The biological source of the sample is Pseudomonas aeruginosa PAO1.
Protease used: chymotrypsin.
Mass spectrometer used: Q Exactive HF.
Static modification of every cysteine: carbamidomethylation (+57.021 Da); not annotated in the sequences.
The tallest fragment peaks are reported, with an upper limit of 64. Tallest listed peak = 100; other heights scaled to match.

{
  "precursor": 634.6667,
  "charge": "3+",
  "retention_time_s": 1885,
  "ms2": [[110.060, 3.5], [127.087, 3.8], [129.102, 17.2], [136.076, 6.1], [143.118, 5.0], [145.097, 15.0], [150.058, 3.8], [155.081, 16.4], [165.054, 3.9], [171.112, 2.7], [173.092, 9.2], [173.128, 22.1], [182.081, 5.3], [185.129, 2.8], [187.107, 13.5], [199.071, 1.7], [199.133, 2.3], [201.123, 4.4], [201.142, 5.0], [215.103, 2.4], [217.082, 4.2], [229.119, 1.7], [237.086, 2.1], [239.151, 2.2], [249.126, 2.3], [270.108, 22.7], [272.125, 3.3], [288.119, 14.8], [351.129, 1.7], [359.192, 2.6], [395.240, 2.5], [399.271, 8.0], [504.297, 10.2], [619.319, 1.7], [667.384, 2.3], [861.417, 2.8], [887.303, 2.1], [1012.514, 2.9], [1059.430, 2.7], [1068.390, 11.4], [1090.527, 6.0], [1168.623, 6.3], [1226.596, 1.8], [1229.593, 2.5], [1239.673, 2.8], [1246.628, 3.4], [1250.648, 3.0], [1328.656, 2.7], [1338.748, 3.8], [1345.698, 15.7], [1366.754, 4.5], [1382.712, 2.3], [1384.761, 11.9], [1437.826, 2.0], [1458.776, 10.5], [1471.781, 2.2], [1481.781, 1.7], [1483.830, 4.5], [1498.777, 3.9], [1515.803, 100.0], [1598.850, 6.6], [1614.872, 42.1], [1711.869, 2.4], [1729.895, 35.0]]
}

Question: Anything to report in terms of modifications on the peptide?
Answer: Nope.

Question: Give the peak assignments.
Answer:
150.06,y(1) +M
249.13,y(2) +V
504.30,y(4) +RV
619.32,y(5) +D
861.42,y(7) +NQ
1090.53,y(9) +TQ
1246.63,y(10) +R
1345.70,y(11) +V
1458.78,y(12) +I
1515.80,y(13) +G
1614.87,y(14) +V
1729.90,y(15) +D
173.09,b(2) +AT
288.12,b(3) +D
1229.59,y(10)-NH3
1328.66,y(11)-NH3
1498.78,y(13)-NH3
1711.87,y(15)-H2O
155.08,b(2)-H2O
270.11,b(3)-H2O
145.10,a(2)
143.12,int(GI-CO)
171.11,int(GI)
187.11,int(DV-CO)
199.07,int(TD-H2O)
215.10,int(DV)
217.08,int(TD)
272.13,int(DVG)

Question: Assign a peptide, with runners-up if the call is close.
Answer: ATDVGIVRTQNQDRVVM
Estimated confidence: 99%

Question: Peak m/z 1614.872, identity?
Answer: m/z 1614.872 corresponds to y(14), i.e. the last 14 residues (VGIVRTQNQDRVVM), charge 1+.